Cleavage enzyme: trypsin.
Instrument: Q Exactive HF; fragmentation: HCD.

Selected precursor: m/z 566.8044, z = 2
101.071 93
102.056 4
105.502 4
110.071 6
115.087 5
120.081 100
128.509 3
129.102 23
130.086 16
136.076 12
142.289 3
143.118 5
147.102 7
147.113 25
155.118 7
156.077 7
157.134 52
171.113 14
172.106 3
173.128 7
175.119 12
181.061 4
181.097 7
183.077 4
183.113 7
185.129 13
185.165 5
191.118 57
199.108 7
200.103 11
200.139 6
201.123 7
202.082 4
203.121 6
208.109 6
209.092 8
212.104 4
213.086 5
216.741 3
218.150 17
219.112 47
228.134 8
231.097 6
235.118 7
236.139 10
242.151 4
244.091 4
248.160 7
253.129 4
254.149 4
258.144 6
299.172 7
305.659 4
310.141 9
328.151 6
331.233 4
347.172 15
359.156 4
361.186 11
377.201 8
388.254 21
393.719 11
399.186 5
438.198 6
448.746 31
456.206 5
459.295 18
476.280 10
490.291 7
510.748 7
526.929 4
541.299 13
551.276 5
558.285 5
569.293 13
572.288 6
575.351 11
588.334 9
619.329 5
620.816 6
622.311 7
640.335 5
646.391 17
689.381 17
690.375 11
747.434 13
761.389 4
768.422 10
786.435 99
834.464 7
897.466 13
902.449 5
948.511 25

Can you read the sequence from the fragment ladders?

Charge 2+ and m/z 566.8044 put the neutral mass of the precursor at 1131.594 Da.

y-ion series, C-terminus onward, starting at 19.018 (water plus a proton):
y1 147.113: +128.095 = K
y2 218.150: +71.037 = A
y3 331.233: +113.083 = L/I
y4 388.254: +57.021 = G
y5 459.295: +71.041 = A
y6 588.334: +129.039 = E
y7 689.381: +101.047 = T
y8 786.435: +97.054 = P
From the last y ion to the intact peptide (MH+): 346.17 = a gap, left open

With a proton (1.007) as the starting point, the b ladder from the N-terminus reads:
b2 219.112: +218.105 = maybe A + F; order not shown
b3 347.172: +128.060 = Q

Sequence with mass gaps: <gap 218.105>QPTEAGLAK. Mass does not tell L from I, so L stands for either.

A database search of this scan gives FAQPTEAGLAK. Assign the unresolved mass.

218.105: FA, 218.106 by calculation
The peptide's calculated mass is 1131.592 Da.

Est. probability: 99%
Fragment annotation:
* 147.113 = y1
* 218.150 = y2
* 331.233 = y3
* 388.254 = y4
* 459.295 = y5
* 588.334 = y6
* 689.381 = y7
* 786.435 = y8
* 393.719 = y8++
* 219.112 = b2
* 347.172 = b3
* 129.102 = y1-H2O
* 130.086 = y1-NH3
* 200.139 = y2-H2O
* 201.123 = y2-NH3
* 768.422 = y8-H2O
* 897.466 = y9-NH3
* 448.746 = y9-H2O++
* 191.118 = a2
* 558.285 = precursor-NH3++
* 143.118 = internal-GL-CO
* 157.134 = internal-LA-CO
* 171.113 = internal-GL
* 172.106 = internal-AQ-CO
* 181.097 = internal-PT-H2O
* 185.129 = internal-LA
* 199.108 = internal-PT
* 200.103 = internal-AQ
* 213.086 = internal-TE-H2O
* 231.097 = internal-TE
* 242.151 = internal-AGL
* 310.141 = internal-PTE-H2O
* 328.151 = internal-PTE
* 359.156 = internal-TEAG
* 399.186 = internal-PTEA
* 456.206 = internal-QPTE
* 569.293 = internal-PTEAGL
* 101.071 = Q immonium
* 102.056 = E immonium
* 120.081 = F immonium